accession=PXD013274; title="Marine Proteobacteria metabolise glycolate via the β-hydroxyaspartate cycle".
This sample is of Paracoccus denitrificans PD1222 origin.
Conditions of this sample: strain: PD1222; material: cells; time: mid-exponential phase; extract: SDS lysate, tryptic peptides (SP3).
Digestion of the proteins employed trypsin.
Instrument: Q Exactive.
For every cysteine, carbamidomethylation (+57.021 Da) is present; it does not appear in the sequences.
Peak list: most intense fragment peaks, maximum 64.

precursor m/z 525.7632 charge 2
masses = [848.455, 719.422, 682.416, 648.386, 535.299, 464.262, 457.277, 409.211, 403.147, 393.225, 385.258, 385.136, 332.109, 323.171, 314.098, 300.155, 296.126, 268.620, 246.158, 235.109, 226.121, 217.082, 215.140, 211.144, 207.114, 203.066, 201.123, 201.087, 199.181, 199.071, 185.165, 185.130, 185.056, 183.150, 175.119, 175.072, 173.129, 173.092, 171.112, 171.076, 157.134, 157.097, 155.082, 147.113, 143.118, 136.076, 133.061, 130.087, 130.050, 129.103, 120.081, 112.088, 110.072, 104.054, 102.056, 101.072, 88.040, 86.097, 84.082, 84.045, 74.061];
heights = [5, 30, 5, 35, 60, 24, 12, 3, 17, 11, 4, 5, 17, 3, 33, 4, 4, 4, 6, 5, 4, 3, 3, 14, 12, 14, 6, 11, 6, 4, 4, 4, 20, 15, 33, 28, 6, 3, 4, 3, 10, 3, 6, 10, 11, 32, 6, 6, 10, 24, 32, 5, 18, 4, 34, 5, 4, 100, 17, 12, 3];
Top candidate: DSEALAAFAR
Confidence: almost certain
Chemical formula: C45H71N13O16
Theoretical neutral mass: 1049.5142 Da
Precursor error: -2.2 ppm
Intensity explained: 66%
Backbone bonds with an ion: 8 of 9
Organism: Paracoccus denitrificans
Neutral mass: 1049.512 Da
Stretches of unproven order: D1-S2
Fragment matches:
* 84.045 = imm E-H2O
* 86.097 = imm L/I
* 88.040 = a1
* 102.056 = imm E
* 112.088 = imm R-NH3
* 120.081 = imm F
* 157.134 = int(AL-CO)
* 173.092 = int(EA-CO)
* 175.072 = a2
* 175.119 = y1
* 185.056 = b2-H2O
* 185.130 = int(AL)
* 199.071 = int(SE-H2O)
* 201.087 = int(EA)
* 203.066 = b2
* 217.082 = int(SE)
* 246.158 = y2
* 314.098 = b3-H2O
* 332.109 = b3
* 385.136 = b4-H2O
* 393.225 = y3
* 403.147 = b4
* 464.262 = y4
* 535.299 = y5
* 648.386 = y6
* 719.422 = y7